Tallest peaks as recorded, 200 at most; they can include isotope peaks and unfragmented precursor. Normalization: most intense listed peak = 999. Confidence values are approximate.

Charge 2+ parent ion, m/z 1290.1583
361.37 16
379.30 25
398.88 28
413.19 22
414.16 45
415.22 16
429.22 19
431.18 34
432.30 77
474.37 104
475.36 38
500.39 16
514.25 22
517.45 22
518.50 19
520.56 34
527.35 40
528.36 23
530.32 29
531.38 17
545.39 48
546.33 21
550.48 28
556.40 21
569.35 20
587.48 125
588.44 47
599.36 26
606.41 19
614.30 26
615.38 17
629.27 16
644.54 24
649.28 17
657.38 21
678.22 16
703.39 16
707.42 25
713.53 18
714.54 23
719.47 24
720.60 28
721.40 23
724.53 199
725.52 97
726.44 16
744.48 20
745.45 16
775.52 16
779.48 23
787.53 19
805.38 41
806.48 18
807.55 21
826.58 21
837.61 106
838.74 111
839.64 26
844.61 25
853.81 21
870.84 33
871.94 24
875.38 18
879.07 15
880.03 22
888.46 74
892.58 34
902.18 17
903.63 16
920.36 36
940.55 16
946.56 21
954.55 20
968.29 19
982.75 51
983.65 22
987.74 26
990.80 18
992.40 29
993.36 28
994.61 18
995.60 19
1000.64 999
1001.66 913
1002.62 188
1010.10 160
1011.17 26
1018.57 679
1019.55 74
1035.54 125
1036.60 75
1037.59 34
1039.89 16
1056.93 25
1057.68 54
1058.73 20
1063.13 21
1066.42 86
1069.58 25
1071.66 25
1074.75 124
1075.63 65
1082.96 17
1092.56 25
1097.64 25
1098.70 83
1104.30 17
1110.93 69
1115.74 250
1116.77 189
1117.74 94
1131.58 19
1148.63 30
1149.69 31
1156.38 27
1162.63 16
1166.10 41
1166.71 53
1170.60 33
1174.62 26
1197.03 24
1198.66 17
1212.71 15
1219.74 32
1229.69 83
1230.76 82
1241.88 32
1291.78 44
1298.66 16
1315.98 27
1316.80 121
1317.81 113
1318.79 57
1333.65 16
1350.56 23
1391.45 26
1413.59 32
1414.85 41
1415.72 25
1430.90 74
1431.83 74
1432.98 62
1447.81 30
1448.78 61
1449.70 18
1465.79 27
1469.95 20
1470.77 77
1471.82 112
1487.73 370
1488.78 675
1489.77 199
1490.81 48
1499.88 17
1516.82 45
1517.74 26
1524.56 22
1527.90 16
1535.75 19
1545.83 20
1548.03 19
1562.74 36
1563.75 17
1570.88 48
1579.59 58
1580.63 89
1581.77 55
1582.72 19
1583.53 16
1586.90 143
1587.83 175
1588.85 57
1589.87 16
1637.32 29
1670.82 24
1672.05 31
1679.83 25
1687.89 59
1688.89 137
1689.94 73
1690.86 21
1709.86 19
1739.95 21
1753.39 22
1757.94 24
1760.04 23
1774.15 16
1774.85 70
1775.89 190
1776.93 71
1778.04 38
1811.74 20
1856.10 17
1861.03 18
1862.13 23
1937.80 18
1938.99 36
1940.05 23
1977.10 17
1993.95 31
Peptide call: TMQALPYSTVGNSNN(deam)YLHLSVLR 0.95
Modifications: deamidation on N15 | Formula: C113H179N31O36S | Precursor error: +6.6 ppm | Explained intensity: 35% | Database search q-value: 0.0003 | Protein match: Complement C3 (C3, P01024) | Measured neutral mass: 2578.302 Da
Matched peaks: 414.16 b4-H2O, 432.30 b4, 474.37 y4, 475.36 y4 13C, 517.45 a5, 527.35 b5-H2O, 545.39 b5, 546.33 b5 13C, 587.48 y5, 588.44 y5 13C, 724.53 y6, 725.52 y6 13C, 805.38 b7, 806.48 b7 13C, 837.61 y7, 892.58 b8, 982.75 y8-H2O, 1000.64 y8, 1074.75 y19++ or b10-H2O, 1092.56 b10, 1097.64 y9-H2O, 1098.70 y9-NH3, 1115.74 y9, 1116.77 y9 13C, 1149.69 b11, 1229.69 y10, 1316.80 y11, 1317.81 y11 13C, 1430.90 y12, 1431.83 y12 13C, 1447.81 b14-NH3, 1470.77 y13-NH3, 1487.73 y13, 1562.74 b15-NH3, 1563.75 b15-NH3 13C, 1586.90 y14, 1587.83 y14 13C, 1687.89 y15, 1757.94 y16-NH3

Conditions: organism=Homo sapiens. The protein sample was treated with trypsin for digestion. Acquisition: CID on LTQ Orbitrap Velos. Low-resolution MS/MS; allow 0.5 m/z on fragment masses.